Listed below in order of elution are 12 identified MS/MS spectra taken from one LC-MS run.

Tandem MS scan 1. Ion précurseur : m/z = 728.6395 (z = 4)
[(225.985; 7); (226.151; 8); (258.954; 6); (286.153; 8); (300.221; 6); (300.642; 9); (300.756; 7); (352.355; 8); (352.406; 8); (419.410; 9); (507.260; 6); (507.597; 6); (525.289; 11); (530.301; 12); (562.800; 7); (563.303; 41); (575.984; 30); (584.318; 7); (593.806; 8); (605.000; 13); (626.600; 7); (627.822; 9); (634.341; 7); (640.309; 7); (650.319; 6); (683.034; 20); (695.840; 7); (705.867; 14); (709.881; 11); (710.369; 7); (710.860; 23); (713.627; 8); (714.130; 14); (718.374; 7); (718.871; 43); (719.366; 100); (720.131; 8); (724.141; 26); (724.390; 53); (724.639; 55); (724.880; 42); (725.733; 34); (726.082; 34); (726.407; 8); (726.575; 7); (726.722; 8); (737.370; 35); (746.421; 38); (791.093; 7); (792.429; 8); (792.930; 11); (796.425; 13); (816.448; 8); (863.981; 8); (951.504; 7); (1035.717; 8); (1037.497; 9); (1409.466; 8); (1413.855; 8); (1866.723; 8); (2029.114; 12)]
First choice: REERPENKKPVKPHSSFKPDNHVR (very likely)
Modifications: none
Matched intensity: 51%
Taxon: Homo sapiens
Neutral mass: 2910.529 Da
What each peak is:
* 286.153 = b2
* 525.289 = y4
* 530.301 = b13^3
* 575.984 = b14^3
* 584.318 = b9^2
* 593.806 = y10^2
* 605.000 = b15^3
* 640.309 = y5
* 683.034 = b17^3
* 710.860 = y12^2
* 719.366 = y6-18
* 724.141 = p-18^4
* 724.390 = p-17^4
* 724.639 = p-17^4 M+1
* 725.733 = b18^3
* 737.370 = y6
* 746.421 = b12^2
* 796.425 = b20^3

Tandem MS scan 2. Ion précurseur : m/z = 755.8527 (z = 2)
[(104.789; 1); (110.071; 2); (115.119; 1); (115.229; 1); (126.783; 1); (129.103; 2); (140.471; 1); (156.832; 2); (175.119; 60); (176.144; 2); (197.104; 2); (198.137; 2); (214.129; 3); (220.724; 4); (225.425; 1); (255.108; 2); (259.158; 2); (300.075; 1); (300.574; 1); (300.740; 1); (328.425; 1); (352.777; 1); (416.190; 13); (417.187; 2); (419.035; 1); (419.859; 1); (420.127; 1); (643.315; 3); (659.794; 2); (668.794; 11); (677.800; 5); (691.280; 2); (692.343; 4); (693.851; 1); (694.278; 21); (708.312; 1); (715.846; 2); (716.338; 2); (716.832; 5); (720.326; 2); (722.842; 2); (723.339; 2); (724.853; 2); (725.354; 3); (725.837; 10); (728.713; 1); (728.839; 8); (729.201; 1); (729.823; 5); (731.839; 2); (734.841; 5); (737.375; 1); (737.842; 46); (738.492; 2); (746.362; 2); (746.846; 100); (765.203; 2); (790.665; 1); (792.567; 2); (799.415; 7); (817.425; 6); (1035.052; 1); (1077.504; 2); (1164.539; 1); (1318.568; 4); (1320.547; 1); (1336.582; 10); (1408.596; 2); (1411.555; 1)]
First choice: GRSDYDGIGSRGDR (very likely)
Modifications: none
Matched intensity: 60%
Taxon: Homo sapiens
Neutral mass: 1509.691 Da
What each peak is:
* 175.119 = y1
* 197.104 = b2-17
* 214.129 = b2
* 416.190 = b4
* 659.794 = b13-18^2
* 668.794 = b13^2
* 694.278 = b6
* 746.846 = p-18^2
* 799.415 = y8-18
* 817.425 = y8
* 1077.504 = y10-18
* 1164.539 = b11
* 1318.568 = b13-18
* 1336.582 = b13

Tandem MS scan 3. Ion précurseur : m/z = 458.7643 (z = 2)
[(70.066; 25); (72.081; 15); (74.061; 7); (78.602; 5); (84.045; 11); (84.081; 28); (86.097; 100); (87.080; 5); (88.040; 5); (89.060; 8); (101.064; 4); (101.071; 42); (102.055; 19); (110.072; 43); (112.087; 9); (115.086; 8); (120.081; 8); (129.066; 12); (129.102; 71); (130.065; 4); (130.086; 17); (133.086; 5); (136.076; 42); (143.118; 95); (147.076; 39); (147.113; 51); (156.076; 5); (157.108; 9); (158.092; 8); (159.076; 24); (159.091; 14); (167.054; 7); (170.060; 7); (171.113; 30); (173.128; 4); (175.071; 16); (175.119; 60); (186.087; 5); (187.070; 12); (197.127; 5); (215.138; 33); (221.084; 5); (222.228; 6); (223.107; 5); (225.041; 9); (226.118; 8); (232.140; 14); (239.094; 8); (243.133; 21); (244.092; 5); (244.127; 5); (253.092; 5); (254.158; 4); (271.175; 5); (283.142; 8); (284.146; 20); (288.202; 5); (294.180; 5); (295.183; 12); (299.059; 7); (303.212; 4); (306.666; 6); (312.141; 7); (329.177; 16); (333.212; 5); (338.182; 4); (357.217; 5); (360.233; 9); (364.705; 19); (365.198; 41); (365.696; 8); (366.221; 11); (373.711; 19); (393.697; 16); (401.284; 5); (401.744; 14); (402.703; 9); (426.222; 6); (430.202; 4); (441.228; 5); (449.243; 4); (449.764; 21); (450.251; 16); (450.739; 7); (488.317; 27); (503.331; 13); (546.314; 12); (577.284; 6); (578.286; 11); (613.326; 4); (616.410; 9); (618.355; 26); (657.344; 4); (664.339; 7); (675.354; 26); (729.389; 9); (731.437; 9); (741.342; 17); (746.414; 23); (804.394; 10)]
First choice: GLQDSIRK (near certain)
Modifications: none
Matched intensity: 41%
Taxon: Homo sapiens
Neutral mass: 915.514 Da
What each peak is:
* 84.045 = immonium Q-17
* 84.081 = immonium K-17
* 86.097 = immonium L/I
* 88.040 = immonium D
* 101.071 = immonium Q
* 112.087 = immonium R-17
* 129.102 = y1-18
* 130.086 = y1-17
* 143.118 = a2
* 147.113 = y1
* 171.113 = b2
* 271.175 = a3
* 303.212 = y2
* 364.705 = y6-18^2
* 365.198 = y6-17^2
* 373.711 = y6^2
* 450.251 = p-17^2
* 503.331 = y4
* 618.355 = y5
* 729.389 = y6-17
* 746.414 = y6
Another precursor seems to contribute: DADKSIIR [z=2] - y1 175.119, b2 187.070, y2 288.202, y3 401.284, y4 488.317, y5 616.410, y6 731.437

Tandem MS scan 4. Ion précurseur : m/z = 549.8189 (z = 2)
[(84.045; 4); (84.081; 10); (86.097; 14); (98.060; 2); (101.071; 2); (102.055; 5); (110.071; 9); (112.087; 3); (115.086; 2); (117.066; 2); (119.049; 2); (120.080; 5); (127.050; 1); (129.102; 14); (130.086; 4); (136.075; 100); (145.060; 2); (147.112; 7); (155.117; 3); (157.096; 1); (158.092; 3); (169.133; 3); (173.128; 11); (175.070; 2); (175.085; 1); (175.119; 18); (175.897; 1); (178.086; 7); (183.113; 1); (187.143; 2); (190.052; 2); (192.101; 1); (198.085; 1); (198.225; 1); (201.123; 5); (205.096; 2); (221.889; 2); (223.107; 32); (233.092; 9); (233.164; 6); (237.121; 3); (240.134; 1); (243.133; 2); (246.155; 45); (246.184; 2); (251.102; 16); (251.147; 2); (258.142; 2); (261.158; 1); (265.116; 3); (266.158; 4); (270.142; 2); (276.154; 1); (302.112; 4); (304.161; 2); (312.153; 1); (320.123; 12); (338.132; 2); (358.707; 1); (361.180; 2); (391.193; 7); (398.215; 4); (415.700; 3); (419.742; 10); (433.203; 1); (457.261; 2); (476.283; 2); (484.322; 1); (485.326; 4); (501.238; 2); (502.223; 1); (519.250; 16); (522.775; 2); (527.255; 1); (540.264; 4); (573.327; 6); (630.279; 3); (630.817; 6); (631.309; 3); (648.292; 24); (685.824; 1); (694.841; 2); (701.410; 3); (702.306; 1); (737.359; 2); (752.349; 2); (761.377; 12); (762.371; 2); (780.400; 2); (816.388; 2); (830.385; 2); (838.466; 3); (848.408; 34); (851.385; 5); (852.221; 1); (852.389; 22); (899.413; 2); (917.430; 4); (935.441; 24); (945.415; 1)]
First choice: FLHKPSIEK (very likely)
Modifications: none
Matched intensity: 17%
Taxon: Homo sapiens
Neutral mass: 1097.623 Da
What each peak is:
* 84.045 = immonium E-18
* 84.081 = immonium K-17
* 86.097 = immonium L/I
* 102.055 = immonium E
* 110.071 = immonium H
* 120.080 = immonium F
* 129.102 = y1-18
* 130.086 = y1-17
* 147.112 = y1
* 233.164 = a2
* 258.142 = y2-18
* 261.158 = b2
* 276.154 = y2
* 398.215 = b3
* 419.742 = y7^2
* 476.283 = y8^2
* 573.327 = y5
* 701.410 = y6
* 838.466 = y7
Another precursor seems to contribute: YSSLEQSER [z=2] - y1 175.119, b2 251.102, y2 304.161, b3 338.132, y3 391.193, y4 519.250, y5 648.292, y6 761.377, y7 848.408, y8 935.441

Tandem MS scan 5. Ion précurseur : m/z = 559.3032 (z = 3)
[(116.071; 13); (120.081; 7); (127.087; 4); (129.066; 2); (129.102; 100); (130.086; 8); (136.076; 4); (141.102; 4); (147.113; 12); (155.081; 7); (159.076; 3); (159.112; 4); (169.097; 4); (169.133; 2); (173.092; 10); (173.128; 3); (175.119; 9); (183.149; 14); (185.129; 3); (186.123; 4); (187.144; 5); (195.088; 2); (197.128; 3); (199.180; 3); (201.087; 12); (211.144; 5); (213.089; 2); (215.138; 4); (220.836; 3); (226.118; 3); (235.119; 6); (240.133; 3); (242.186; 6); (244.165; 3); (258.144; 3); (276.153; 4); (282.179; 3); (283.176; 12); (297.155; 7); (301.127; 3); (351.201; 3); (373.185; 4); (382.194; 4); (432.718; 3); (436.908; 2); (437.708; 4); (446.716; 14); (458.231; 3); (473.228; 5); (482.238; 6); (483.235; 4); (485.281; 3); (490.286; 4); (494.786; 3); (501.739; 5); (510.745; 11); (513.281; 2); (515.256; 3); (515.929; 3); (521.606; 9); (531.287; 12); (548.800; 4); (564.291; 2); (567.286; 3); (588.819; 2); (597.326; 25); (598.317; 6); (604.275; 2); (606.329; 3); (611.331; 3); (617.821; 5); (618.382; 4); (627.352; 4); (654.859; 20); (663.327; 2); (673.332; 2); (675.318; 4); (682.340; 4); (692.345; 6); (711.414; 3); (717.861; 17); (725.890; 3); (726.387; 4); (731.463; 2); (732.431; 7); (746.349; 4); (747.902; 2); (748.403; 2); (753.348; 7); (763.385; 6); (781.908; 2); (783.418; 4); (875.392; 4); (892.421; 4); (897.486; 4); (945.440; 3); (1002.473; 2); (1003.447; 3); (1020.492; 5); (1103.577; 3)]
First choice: LKAEMDEQIKTIEK (very likely)
Modifications: none
Matched intensity: 31%
Taxon: Homo sapiens
Neutral mass: 1674.888 Da
What each peak is:
* 129.102 = y1-18
* 130.086 = y1-17
* 147.113 = y1
* 242.186 = b2
* 258.144 = y2-18
* 276.153 = y2
* 490.286 = y4
* 494.786 = y8^2
* 521.606 = y13^3
* 617.821 = y10^2
* 618.382 = y5
* 673.332 = y11-18^2
* 682.340 = y11^2
* 717.861 = y12^2
* 731.463 = y6
* 781.908 = y13^2
* 945.440 = b8

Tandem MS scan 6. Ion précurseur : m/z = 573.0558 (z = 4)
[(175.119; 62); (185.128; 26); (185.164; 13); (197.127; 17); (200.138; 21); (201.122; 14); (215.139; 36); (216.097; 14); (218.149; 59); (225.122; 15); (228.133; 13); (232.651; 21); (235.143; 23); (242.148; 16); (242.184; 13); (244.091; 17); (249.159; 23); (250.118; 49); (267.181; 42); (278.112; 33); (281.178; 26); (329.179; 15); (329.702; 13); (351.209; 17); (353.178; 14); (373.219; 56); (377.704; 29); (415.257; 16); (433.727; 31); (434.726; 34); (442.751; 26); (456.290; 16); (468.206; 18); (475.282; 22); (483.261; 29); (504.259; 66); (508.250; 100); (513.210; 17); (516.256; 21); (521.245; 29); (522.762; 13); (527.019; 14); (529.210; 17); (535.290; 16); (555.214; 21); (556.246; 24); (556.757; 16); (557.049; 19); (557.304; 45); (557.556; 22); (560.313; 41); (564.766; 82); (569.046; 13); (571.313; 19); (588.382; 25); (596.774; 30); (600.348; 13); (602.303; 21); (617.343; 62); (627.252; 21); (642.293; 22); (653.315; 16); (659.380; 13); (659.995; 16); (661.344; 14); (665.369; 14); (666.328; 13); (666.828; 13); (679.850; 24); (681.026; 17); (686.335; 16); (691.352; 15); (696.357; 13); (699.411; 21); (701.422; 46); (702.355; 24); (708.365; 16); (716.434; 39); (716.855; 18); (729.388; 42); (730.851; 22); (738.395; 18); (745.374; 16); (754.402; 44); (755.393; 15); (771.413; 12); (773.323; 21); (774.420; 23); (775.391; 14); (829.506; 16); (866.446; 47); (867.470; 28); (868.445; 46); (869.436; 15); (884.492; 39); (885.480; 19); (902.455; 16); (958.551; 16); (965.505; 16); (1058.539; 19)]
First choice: QLSDLESTVSQLRSELREAK (very likely)
Modifications: none
Matched intensity: 14%
Taxon: Homo sapiens
Neutral mass: 2288.194 Da
What each peak is:
* 200.138 = y2-18
* 201.122 = y2-17
* 218.149 = y2
* 225.122 = b2-17
* 242.148 = b2
* 329.179 = b3
* 373.219 = y6^2
* 535.290 = y14^3
* 557.304 = b5
* 686.335 = b6
* 691.352 = b18^3
* 699.411 = y12-18^2
* 729.388 = b13^2

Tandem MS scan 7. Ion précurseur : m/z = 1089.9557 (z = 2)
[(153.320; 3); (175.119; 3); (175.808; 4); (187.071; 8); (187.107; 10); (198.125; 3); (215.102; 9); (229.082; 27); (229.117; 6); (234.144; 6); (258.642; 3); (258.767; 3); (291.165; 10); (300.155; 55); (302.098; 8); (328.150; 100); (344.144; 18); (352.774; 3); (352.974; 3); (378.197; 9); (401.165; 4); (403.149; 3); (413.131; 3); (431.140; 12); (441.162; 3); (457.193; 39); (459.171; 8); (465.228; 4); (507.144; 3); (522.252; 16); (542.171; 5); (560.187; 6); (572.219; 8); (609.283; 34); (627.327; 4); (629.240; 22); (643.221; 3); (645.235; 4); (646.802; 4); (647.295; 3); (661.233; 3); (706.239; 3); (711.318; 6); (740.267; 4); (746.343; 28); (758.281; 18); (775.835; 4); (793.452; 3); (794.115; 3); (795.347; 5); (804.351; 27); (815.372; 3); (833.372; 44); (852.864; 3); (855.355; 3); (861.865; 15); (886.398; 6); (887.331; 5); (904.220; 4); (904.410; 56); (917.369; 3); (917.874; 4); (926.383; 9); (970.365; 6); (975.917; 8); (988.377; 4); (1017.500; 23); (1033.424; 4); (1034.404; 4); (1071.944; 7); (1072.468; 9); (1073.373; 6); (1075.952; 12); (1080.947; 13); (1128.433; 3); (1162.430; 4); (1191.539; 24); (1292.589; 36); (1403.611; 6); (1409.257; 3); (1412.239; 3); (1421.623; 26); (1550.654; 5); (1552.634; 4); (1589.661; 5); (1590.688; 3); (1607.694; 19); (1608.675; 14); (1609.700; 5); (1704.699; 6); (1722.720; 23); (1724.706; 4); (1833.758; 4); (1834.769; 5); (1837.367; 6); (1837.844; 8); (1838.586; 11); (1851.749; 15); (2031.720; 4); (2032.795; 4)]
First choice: [Acetyl]-ADVEDGEETCALASHSGSSGSK (near certain)
Modifications: acetylation on the N-terminus
Matched intensity: 83%
Taxon: Homo sapiens
Neutral mass: 2177.897 Da
What each peak is:
* 187.071 = int. GE
* 187.107 = int. DV-28
* 215.102 = int. DV
* 229.082 = b2
* 229.117 = int. VE
* 234.144 = y2
* 291.165 = y3
* 300.155 = a3
* 302.098 = int. EDG
* 328.150 = b3
* 344.144 = int. DVE
* 378.197 = y4
* 401.165 = int. VEDG
* 431.140 = int. EDGE
* 457.193 = b4
* 459.171 = int. DVED
* 465.228 = y5
* 522.252 = y6
* 572.219 = b5
* 609.283 = y7
* 629.240 = b6
* 646.802 = y14^2
* 711.318 = y15^2
* 740.267 = b7-18
* 746.343 = y8
* 758.281 = b7
* 775.835 = y16^2
* 795.347 = y17-18^2
* 804.351 = y17^2
* 833.372 = y9
* 852.864 = y18-18^2
* 861.865 = y18^2
* 886.398 = y10-18
* 887.331 = b8
* 904.410 = y10
* 917.369 = y19-18^2
* 917.874 = y19-17^2
* 926.383 = y19^2
* 970.365 = b9-18
* 975.917 = y20^2
* 988.377 = b9
* 1017.500 = y11
* 1033.424 = y21^2
* 1073.373 = b10-18
* 1080.947 = p-18^2
* 1162.430 = b11
* 1191.539 = y13
* 1292.589 = y14
* 1403.611 = y15-18
* 1421.623 = y15
* 1552.634 = b15-18
* 1607.694 = y17
* 1704.699 = y18-18
* 1722.720 = y18
* 1833.758 = y19-18
* 1834.769 = y19-18 M+1
* 1851.749 = y19
* 2032.795 = b21

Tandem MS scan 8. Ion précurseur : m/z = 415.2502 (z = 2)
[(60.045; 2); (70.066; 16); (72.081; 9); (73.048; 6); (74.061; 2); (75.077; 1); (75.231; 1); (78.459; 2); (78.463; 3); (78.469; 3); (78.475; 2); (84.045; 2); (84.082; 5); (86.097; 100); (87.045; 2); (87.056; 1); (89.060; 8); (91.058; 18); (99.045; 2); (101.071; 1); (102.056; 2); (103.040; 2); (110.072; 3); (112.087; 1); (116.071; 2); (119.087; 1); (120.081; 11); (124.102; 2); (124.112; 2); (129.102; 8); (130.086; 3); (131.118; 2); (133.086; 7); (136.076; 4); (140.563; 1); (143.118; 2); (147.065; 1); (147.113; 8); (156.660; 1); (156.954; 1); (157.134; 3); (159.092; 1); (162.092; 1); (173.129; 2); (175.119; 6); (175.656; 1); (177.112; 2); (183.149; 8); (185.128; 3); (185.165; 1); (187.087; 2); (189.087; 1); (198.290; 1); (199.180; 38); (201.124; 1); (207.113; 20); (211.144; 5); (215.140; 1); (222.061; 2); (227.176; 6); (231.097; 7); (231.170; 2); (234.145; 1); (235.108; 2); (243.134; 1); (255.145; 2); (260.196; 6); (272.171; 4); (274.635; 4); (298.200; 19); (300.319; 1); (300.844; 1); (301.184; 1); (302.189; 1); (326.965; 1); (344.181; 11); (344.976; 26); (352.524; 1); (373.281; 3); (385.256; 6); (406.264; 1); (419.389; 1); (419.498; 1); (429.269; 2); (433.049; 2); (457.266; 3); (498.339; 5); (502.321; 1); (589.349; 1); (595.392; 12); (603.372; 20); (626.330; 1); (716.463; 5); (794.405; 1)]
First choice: SFPIIPR (near certain)
Modifications: none
Matched intensity: 51%
Taxon: Homo sapiens
Neutral mass: 828.486 Da
What each peak is:
* 60.045 = a1
* 70.066 = immonium P
* 86.097 = immonium L/I
* 112.087 = immonium R-17
* 120.081 = immonium F
* 175.119 = y1
* 183.149 = int. PI-28
* 199.180 = int. II-28
* 207.113 = a2
* 211.144 = int. PI
* 227.176 = int. II
* 235.108 = b2
* 255.145 = y2-17
* 272.171 = y2
* 298.200 = y5^2
* 385.256 = y3
* 498.339 = y4
* 595.392 = y5

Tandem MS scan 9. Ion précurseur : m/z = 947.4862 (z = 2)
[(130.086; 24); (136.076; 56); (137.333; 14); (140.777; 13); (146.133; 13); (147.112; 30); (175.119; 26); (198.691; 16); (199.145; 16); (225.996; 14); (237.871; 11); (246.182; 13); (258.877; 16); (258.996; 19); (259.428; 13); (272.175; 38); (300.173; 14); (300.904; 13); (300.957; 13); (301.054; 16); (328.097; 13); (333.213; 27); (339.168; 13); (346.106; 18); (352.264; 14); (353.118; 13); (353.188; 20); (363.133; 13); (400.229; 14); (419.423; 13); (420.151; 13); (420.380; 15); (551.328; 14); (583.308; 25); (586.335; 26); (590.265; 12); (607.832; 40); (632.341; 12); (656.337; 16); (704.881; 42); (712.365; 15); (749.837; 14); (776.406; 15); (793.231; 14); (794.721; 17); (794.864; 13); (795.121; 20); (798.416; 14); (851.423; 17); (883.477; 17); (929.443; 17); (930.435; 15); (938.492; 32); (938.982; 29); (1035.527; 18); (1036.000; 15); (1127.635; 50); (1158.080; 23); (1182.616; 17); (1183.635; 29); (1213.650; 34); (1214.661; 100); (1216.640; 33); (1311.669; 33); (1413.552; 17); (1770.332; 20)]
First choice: WIADGQRELIESYSVK (very likely)
Modifications: none
Matched intensity: 28%
Taxon: Homo sapiens
Neutral mass: 1892.958 Da
What each peak is:
* 130.086 = y1-17
* 136.076 = immonium Y
* 147.112 = y1
* 246.182 = y2
* 272.175 = a2
* 300.173 = b2
* 333.213 = y3
* 583.308 = y5
* 656.337 = b11^2
* 704.881 = y12^2
* 938.492 = p-18^2
* 938.982 = p-17^2
* 1182.616 = b10
* 1311.669 = b11

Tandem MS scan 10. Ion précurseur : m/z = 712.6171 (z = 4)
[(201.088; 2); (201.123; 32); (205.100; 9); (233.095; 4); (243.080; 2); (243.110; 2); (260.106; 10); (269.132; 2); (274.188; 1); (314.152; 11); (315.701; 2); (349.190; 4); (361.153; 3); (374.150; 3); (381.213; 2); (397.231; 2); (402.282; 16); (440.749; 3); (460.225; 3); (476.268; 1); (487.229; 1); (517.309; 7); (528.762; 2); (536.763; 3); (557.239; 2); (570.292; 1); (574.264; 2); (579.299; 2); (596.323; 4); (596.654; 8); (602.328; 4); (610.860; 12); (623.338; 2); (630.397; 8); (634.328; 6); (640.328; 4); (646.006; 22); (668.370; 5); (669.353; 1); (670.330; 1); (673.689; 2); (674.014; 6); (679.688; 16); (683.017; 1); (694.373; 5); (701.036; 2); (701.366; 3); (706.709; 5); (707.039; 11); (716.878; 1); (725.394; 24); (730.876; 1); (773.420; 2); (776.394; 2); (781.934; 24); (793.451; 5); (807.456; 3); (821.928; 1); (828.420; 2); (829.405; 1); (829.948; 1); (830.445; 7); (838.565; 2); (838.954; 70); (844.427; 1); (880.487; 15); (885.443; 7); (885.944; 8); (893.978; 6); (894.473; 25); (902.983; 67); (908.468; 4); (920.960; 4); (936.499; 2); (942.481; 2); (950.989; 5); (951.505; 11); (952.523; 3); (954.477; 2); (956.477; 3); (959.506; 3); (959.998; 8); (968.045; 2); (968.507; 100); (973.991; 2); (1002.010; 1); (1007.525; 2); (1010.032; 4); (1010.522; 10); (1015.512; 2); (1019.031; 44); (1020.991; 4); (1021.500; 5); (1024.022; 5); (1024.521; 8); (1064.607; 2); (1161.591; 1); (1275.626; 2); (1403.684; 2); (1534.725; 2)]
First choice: ERELTAQIAAGRAEGSEAAELAEIYAK (very likely)
Modifications: none
Matched intensity: 13%
Taxon: Homo sapiens
Neutral mass: 2846.439 Da
What each peak is:
* 201.123 = y2-17
* 381.213 = y3
* 623.338 = y5
* 674.014 = y20^3
* 694.373 = y6
* 807.456 = y7
* 828.420 = b7
* 885.443 = b17^2
* 885.944 = b17^2 M+1
* 920.960 = b18^2
* 936.499 = y8
* 956.477 = b19^2
* 1002.010 = y20-17^2
* 1007.525 = y9
* 1010.522 = y20^2
* 1020.991 = b20^2
* 1021.500 = b20^2 M+1
* 1534.725 = y15-17

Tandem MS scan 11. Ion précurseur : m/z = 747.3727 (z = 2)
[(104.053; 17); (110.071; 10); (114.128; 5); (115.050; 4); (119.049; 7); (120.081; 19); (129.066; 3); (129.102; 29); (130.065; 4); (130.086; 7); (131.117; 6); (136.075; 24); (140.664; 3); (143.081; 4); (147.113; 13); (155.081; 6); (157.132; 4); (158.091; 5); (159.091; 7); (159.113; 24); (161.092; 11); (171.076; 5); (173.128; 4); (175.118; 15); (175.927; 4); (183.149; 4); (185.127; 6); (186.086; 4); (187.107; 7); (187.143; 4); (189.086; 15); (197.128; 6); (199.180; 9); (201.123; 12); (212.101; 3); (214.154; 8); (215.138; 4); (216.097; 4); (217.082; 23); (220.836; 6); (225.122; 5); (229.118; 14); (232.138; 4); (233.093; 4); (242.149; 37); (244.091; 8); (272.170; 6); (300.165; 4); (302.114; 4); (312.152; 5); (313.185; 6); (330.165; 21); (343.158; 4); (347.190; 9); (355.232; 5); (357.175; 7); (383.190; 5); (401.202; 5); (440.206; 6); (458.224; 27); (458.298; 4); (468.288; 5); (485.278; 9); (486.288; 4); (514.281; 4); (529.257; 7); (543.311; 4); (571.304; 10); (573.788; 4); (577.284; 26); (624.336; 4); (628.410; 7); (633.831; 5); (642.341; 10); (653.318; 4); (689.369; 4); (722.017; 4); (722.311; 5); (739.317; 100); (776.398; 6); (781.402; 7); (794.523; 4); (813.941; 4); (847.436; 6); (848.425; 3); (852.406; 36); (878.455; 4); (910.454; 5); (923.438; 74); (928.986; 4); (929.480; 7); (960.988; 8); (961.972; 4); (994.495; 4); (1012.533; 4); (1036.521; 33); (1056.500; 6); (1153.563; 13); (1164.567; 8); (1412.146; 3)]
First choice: TDIQIALPSGCYGR (near certain)
Modifications: none
Matched intensity: 52%
Taxon: Homo sapiens
Neutral mass: 1492.731 Da
What each peak is:
* 136.075 = immonium Y
* 157.132 = int. IA-28
* 158.091 = y1-17
* 175.118 = y1
* 185.127 = int. IA
* 189.086 = a2
* 201.123 = int. DI-28
* 214.154 = int. IQ-28
* 217.082 = b2
* 229.118 = int. DI
* 232.138 = y2
* 242.149 = int. IQ
* 312.152 = b3-18
* 313.185 = int. QIA
* 330.165 = b3
* 355.232 = int. IQI
* 357.175 = int. DIQ
* 458.224 = b4
* 543.311 = a5
* 571.304 = b5
* 573.788 = y11-18^2
* 624.336 = b6-18
* 642.341 = b6
* 739.317 = y7
* 852.406 = y8
* 923.438 = y9
* 1036.521 = y10
* 1164.567 = y11

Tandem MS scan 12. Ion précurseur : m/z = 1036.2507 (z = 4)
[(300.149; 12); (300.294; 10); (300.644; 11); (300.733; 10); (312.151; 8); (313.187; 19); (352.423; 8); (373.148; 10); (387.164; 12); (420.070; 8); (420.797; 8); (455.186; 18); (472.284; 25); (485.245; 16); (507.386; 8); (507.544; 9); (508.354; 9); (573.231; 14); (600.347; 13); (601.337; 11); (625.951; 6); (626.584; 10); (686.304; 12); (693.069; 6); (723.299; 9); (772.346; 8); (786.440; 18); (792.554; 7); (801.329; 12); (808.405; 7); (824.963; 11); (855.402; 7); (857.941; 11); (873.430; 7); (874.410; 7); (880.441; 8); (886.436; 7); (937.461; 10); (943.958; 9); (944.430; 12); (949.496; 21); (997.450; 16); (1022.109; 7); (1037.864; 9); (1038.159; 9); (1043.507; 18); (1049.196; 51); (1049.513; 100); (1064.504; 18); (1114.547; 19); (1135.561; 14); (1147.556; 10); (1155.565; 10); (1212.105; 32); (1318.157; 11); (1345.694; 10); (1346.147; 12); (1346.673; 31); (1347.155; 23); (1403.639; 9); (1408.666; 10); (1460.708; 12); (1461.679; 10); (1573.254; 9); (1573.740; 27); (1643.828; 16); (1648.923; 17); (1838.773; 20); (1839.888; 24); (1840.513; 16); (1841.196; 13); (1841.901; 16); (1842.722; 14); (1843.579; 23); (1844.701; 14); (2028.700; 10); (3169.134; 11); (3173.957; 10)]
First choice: AEWADIDPVPQNDGPNPVVQIIYSDKFRDVYDYFR (very likely)
Modifications: none
Matched intensity: 29%
Taxon: Homo sapiens
Neutral mass: 4140.974 Da
What each peak is:
* 300.149 = int. ADI
* 300.644 = y4^2
* 312.151 = int. DPV
* 373.148 = int. WAD
* 387.164 = b3
* 455.186 = int. PQND
* 485.245 = y3
* 573.231 = b5
* 686.304 = b6
* 801.329 = b7
* 808.405 = y19^3
* 943.958 = y14^2
* 997.450 = b9
* 1049.196 = y26^3
* 1064.504 = y16^2
* 1114.547 = y28^3
* 1212.105 = y19^2
* 1346.147 = y22^2
* 1408.666 = y10
* 1460.708 = y24^2
* 1573.254 = y26^2

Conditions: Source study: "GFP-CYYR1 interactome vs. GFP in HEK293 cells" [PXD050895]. The specimen is from Homo sapiens. The study asks which proteins interact with the previously uncharacterised protein CYYR1. HEK293 cells were transfected with GFP-CYYR1 or GFP alone, and lysates were purified on GFP-Trap resin and compared by label-free quantitative proteomics, with five biological replicates per condition. Sample conditions: strain: HEK293; material: cell lysate; extract: GFP-Trap affinity pull-down. Enzyme: trypsin. Spectra from Q Exactive HF-X, fragmentation method HCD.